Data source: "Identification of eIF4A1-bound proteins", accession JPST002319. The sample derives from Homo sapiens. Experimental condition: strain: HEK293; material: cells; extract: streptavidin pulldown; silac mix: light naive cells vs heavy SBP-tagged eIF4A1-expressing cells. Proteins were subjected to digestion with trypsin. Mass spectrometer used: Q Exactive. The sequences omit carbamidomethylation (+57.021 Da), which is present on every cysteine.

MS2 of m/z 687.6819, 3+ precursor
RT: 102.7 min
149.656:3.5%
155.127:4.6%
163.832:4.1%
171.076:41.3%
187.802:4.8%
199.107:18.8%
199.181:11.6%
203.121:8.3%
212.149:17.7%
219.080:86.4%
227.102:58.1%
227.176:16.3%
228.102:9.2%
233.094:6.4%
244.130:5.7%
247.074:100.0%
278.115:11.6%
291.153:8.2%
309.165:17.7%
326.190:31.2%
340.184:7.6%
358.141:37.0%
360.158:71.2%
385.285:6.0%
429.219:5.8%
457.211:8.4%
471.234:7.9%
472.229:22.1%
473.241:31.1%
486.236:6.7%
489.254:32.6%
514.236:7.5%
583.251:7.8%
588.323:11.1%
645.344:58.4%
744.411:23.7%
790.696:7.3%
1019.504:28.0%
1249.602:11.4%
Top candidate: DMIILPEMVGSMVGVYNGK[Label:13C(6)15N(2)] [firm, 99%]
Molecular formula: C84[13C]6H149N19[15N]2O27S3 | Precursor mass error: +0.1 ppm | Bonds covered: 12 of 18 | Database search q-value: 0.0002 | Protein's organism: Homo sapiens | Observed mass: 2060.024 Da
Interpreted peaks: [(155.127, "y1"), (199.107, "int. PE-CO"), (199.181, "int. II-CO"), (212.149, "y2"), (219.080, "a2"), (227.102, "int. PE"), (227.176, "int. II"), (244.130, "int. VGS"), (247.074, "b2"), (278.115, "int. YN"), (309.165, "y3-NH3"), (326.190, "y3"), (340.184, "int. LPE"), (358.141, "int. PEM"), (360.158, "b3"), (457.211, "int. PEMV"), (472.229, "y4-NH3"), (473.241, "b4"), (489.254, "y4"), (514.236, "int. PEMVG"), (588.323, "y5"), (645.344, "y6"), (744.411, "y7"), (1019.504, "y10"), (1249.602, "y12")]